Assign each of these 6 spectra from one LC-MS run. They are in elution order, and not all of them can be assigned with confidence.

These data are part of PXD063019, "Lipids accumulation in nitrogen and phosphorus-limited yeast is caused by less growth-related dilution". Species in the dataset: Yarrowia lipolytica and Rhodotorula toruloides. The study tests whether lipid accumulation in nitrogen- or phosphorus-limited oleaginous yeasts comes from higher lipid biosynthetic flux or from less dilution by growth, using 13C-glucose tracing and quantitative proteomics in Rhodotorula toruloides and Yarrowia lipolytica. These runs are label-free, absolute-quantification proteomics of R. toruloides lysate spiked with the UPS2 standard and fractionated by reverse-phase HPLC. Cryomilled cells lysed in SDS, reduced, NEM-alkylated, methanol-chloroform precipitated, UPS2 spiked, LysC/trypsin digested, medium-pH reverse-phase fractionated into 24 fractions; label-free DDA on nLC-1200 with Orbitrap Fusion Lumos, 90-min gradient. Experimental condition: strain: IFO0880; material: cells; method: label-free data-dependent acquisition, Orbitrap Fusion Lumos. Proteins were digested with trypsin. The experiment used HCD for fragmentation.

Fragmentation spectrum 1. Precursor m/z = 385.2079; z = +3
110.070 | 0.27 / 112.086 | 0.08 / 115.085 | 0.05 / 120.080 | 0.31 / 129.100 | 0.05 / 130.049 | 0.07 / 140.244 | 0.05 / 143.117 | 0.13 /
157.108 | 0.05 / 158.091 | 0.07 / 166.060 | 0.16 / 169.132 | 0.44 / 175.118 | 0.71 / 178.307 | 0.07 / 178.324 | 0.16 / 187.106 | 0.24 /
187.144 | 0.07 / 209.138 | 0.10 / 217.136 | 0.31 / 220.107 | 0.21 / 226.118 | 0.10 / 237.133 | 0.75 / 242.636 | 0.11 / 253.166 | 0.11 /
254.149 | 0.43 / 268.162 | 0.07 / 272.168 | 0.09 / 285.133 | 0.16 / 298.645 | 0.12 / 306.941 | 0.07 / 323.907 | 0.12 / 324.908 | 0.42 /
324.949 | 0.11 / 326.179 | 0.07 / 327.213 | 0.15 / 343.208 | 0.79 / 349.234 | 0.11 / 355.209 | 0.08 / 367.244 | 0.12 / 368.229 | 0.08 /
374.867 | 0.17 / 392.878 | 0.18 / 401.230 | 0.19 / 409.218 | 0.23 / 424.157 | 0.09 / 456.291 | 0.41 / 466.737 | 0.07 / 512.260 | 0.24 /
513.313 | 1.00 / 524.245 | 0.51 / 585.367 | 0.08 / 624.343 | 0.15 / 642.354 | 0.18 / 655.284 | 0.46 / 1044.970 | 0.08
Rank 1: VHFQEGIRPA
Confidence: near certain
Modified residues: none
Share of listed intensity explained: 42%
Taxon: Rhodotorula toruloides
Observed mass: 1152.602 Da
Cleavage: one end was not made by the enzyme
Assigned peaks:
110.07 → Imm-H
112.09 → Imm-R-NH3
120.08 → Imm-F
187.11 → y2
209.14 → a2
237.13 → b2
326.18 → y3-NH3
327.21 → internal GIR
343.21 → y3
367.24 → internal IRP
456.29 → y4
512.26 → b4
513.31 → y5
624.34 → y6-H2O
642.35 → y6

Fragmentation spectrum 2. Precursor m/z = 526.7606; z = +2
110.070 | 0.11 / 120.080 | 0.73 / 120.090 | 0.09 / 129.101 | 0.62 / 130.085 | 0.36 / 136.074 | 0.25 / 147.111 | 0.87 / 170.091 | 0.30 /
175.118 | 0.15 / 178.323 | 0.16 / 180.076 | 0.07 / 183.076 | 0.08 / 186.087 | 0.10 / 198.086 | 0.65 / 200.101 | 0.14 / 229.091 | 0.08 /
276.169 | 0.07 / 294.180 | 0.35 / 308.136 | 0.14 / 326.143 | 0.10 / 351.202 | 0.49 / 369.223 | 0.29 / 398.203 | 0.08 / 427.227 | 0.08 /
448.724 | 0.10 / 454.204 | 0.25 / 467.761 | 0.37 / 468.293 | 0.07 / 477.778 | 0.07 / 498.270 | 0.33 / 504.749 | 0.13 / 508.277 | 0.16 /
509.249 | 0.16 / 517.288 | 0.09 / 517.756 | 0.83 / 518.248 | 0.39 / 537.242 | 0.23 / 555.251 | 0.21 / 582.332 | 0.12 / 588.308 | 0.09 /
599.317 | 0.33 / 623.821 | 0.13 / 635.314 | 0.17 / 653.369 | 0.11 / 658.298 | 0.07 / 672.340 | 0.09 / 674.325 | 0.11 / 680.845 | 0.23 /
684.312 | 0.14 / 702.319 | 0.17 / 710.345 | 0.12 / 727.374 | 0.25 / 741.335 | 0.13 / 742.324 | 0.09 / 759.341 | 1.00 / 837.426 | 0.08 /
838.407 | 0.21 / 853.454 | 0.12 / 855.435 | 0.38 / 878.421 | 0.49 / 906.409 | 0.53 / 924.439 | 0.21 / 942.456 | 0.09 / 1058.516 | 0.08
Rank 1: QS(-h2o)QQTFGFK
Confidence: very likely
Modified residues: dehydration on S2
Share of listed intensity explained: 68%
Observed mass: 1051.507 Da
Assigned peaks:
120.08 → Imm-F
129.10 → y1-H2O
130.09 → y1-NH3
147.11 → y1
170.09 → a2
180.08 → b2-H2O
198.09 → b2
276.17 → y2-H2O
294.18 → y2
308.14 → b3-H2O
326.14 → b3
351.20 → y3
454.20 → b4
498.27 → y4
517.76 → p-H2O^2
518.25 → p-NH3^2
537.24 → b5-H2O
555.25 → b5
599.32 → y5
674.33 → a6
684.31 → b6-H2O
702.32 → b6
710.35 → y6-NH3
727.37 → y6
741.34 → b7-H2O
759.34 → b7
837.43 → y7-H2O
838.41 → y7-NH3
855.44 → y7
906.41 → b8

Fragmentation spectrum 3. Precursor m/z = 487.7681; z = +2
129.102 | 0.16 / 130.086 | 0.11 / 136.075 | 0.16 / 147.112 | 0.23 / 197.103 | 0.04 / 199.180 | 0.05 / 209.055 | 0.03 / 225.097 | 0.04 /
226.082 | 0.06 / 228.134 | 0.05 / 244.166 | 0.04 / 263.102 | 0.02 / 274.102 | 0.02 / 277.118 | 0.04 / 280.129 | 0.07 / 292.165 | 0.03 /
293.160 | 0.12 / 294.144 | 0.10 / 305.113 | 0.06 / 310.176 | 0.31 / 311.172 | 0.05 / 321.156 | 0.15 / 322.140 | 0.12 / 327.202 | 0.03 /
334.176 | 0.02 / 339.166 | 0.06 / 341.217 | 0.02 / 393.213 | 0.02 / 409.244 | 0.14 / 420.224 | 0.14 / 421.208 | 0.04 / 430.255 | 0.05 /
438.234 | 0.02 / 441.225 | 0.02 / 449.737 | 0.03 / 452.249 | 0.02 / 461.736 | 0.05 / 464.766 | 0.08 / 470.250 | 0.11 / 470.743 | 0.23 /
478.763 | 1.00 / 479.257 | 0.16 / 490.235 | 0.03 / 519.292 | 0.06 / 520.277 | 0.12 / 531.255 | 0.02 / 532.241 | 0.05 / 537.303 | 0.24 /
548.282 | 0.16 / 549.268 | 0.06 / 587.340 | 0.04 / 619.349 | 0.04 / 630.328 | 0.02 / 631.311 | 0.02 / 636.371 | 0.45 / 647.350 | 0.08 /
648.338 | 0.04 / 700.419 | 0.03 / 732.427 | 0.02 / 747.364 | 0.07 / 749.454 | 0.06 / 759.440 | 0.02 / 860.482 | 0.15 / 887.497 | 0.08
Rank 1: N(-nh3)QLVQVYK
Confidence: toss-up
Next best: NQ(-nh3)LVQVYK, long shot
Positional isomers that this scan does not fully resolve.
Observed mass: 973.522 Da
Assigned peaks (best match):
129.10 → y1-H2O
130.09 → y1-NH3
136.08 → Imm-Y
147.11 → y1
209.06 → b2-NH3
226.08 → b2
228.13 → internal VQ
292.17 → y2-H2O
310.18 → y2
311.17 → a3
321.16 → b3-H2O
322.14 → b3-NH3
327.20 → internal VQV
339.17 → b3
341.22 → internal QLV
409.24 → y3
420.22 → b4-H2O
421.21 → b4-NH3
438.23 → b4
478.76 → p-H2O^2
479.26 → p-NH3^2
519.29 → y4-H2O
520.28 → y4-NH3
537.30 → y4
548.28 → b5-H2O
549.27 → b5-NH3
619.35 → y5-NH3
636.37 → y5
647.35 → b6-H2O
648.34 → b6-NH3
732.43 → y6-NH3
749.45 → y6
860.48 → y7-NH3

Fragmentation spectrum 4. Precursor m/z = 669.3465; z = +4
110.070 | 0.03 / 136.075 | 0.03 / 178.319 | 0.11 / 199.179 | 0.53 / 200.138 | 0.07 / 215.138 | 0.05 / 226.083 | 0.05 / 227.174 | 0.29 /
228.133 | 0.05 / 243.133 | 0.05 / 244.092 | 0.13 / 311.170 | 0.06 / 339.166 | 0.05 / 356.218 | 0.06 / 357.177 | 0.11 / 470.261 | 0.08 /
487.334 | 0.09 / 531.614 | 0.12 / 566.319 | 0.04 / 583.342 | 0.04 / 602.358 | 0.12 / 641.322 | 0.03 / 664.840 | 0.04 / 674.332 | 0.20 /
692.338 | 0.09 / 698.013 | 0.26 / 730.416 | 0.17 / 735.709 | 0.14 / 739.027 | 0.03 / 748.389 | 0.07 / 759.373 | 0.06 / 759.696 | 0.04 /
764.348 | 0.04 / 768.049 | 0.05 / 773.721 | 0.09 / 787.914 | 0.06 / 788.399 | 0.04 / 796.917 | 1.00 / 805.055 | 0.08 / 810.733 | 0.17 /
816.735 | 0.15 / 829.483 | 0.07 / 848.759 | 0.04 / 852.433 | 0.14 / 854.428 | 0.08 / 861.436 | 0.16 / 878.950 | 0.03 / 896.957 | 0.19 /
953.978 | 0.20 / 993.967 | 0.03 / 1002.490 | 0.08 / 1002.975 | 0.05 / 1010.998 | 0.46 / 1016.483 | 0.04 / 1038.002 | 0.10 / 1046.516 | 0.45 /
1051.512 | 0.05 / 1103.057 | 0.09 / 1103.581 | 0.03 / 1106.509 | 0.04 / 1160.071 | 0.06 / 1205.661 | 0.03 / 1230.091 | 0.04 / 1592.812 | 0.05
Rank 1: ILENLANNAEPH(ox)HFTQVQDAIRK
Confidence: long shot
Next best: ILENLANNAEPHH(ox)FTQVQDAIRK, long shot
Positional isomers that this scan does not fully resolve.
Observed mass: 2673.357 Da
Assigned peaks (best match):
110.07 → Imm-H
199.18 → a2
200.14 → y3-NH3^2
215.14 → internal LE-CO
226.08 → internal EN-H2O
227.17 → b2
228.13 → internal NL
243.13 → internal LE
244.09 → internal EN
339.17 → internal LEN-H2O
356.22 → b3
357.18 → internal LEN
470.26 → b4
487.33 → y4
531.61 → y13^3
566.32 → b5-NH3
583.34 → b5
602.36 → y5
664.84 → p-H2O^4
674.33 → y17^3
698.01 → y18^3
730.42 → y6
735.71 → y19^3
748.39 → y12^2
764.35 → internal PH(ox)HFTQ
773.72 → y20^3
787.91 → y13-H2O^2
788.40 → y13-NH3^2
796.92 → y13^2
816.74 → y21^3
829.48 → y7
852.43 → y14-H2O^2
854.43 → y22^3
861.44 → y14^2
896.96 → y15^2
953.98 → y16^2
1002.49 → y17-NH3^2
1011.00 → y17^2
1038.00 → y18-NH3^2
1046.52 → y18^2
1103.06 → y19^2
1160.07 → y20^2
1205.66 → y10
1592.81 → y13

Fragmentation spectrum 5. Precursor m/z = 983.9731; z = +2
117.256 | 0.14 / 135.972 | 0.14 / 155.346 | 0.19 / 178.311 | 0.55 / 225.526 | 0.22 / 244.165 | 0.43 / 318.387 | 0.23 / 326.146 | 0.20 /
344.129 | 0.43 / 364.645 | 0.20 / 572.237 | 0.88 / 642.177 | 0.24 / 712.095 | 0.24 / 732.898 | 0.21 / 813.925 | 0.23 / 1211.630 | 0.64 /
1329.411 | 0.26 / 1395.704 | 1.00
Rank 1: PMDIDPSPSSPNSGIDIPK
Confidence: toss-up
Observed mass: 1965.932 Da
Assigned peaks:
244.17 → y2
344.13 → b3
572.24 → b5
1211.63 → y12
1395.70 → y14

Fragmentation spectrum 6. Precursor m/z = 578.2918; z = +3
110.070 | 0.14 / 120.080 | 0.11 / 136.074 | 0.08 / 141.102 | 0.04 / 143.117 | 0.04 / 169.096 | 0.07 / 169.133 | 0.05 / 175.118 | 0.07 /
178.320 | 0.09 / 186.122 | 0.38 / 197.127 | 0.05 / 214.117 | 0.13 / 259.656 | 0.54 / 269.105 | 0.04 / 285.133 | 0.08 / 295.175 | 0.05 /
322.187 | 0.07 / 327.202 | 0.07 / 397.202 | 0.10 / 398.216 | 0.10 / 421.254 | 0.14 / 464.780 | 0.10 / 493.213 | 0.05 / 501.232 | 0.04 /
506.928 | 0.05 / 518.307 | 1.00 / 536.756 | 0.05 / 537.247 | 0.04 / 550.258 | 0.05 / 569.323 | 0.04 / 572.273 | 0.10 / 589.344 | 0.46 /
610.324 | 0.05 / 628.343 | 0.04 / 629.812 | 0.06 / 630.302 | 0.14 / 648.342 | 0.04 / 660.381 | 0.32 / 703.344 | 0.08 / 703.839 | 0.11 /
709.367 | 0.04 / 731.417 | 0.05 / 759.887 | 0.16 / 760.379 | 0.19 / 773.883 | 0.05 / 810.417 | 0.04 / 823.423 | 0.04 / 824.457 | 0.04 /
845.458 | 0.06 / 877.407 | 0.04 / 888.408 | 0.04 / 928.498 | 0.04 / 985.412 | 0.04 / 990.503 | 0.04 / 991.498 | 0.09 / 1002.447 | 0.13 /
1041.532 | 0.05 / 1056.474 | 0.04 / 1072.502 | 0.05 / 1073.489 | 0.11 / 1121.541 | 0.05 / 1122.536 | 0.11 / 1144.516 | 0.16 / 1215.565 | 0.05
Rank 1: NVIFHMYN(-nh3)AAAPVFR
Confidence: long shot
Observed mass: 1731.854 Da
Assigned peaks:
110.07 → Imm-H
120.08 → Imm-F
136.07 → Imm-Y
141.10 → internal AP-CO
169.10 → internal AP
169.13 → internal PV-CO
175.12 → y1
186.12 → a2
197.13 → internal PV
214.12 → b2
259.66 → y4^2
269.11 → internal HM
285.13 → internal FH
295.18 → y5^2
322.19 → y2
327.20 → b3
398.22 → internal IFH
421.25 → y3
493.21 → b8-NH3^2
518.31 → y4
537.25 → b9^2
589.34 → y5
630.30 → y11^2
660.38 → y6
703.84 → y12^2
731.42 → y7
760.38 → y13^2
888.41 → b7-NH3
985.41 → b8-NH3
991.50 → y9
1002.45 → b8
1073.49 → b9
1122.54 → y10
1144.52 → b10
1215.57 → b11